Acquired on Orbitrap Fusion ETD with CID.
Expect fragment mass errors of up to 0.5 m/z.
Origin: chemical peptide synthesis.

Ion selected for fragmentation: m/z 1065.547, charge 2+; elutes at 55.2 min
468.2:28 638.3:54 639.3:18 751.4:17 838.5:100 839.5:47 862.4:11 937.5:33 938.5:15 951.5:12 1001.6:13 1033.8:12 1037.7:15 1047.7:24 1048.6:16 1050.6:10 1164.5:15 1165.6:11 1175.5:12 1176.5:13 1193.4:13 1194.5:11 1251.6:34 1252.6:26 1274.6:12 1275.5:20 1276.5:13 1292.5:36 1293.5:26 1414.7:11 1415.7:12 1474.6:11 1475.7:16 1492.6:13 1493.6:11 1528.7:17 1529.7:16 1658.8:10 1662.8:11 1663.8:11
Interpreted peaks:
468.2 y4
638.3 y6
639.3 y6 13C
751.4 y7
838.5 y8
839.5 y8 13C
862.4 b7-NH3
937.5 y9
938.5 y9 13C
951.5 y17++
1050.6 y10
1164.5 y11
1165.6 y11 13C
1175.5 b10-H2O
1176.5 b10-NH3
1193.4 b10
1194.5 b10 13C
1251.6 y12
1252.6 y12 13C
1274.6 b11-H2O
1275.5 b11-NH3
1276.5 b11-NH3 13C
1292.5 b11
1293.5 b11 13C
1414.7 y13
1415.7 y13 13C
1474.6 b13-H2O
1475.7 b13-NH3
1492.6 b13
1493.6 b13 13C
1528.7 y14
1529.7 y14 13C
1662.8 b15
1663.8 b15 13C
Candidates:
  EVMLENYSNLVSLGISFSK (0.99)
Modifications: none
Formula: C95H152N22O31S
Intensity explained: 89%
Bonds covered: 11 of 18
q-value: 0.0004
Precursor neutral mass: 2129.079 Da